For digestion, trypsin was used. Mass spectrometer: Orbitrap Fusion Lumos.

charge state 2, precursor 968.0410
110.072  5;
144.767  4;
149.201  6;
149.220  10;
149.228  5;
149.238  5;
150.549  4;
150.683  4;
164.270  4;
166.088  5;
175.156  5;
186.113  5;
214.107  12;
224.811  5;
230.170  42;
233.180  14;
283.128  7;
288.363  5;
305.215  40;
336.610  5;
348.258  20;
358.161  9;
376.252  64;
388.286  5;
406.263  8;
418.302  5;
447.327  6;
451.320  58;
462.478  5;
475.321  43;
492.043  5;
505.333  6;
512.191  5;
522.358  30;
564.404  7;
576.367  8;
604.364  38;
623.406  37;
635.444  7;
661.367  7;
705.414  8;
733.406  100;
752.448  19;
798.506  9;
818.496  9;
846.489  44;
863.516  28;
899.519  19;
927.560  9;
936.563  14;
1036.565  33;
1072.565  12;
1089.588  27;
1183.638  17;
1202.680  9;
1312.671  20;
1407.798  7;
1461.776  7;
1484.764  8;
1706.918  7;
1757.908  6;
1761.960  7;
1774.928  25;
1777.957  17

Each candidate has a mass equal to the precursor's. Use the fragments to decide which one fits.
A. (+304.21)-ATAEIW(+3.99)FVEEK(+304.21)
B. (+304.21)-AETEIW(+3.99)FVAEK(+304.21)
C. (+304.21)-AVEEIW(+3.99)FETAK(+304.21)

Option C, (+304.21)-AVEEIW(+3.99)FETAK(+304.21). Matched b and y fragment ions: 3 for A, 3 for B and 16 for C.

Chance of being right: 90%
Ions assigned:
  451.32 y1 +K(+304.21)
  522.36 y2 +A
  623.41 y3 +T
  752.45 y4 +E
  899.52 y5 +F
  1089.59 y6 +W(+3.99)
  1202.68 y7 +I
  376.25 b1 +(+304.21)-A
  475.32 b2 +V
  604.36 b3 +E
  733.41 b4 +E
  846.49 b5 +I
  1036.57 b6 +W(+3.99)
  1183.64 b7 +F
  1312.67 b8 +E
  1484.76 b10 +TA
  505.33 y2-NH3
  1072.57 y6-NH3
  348.26 a1
  447.33 a2
  576.37 a3
  705.41 a4
  818.50 a5
  358.16 internal-VEE
  305.22 cleaved tag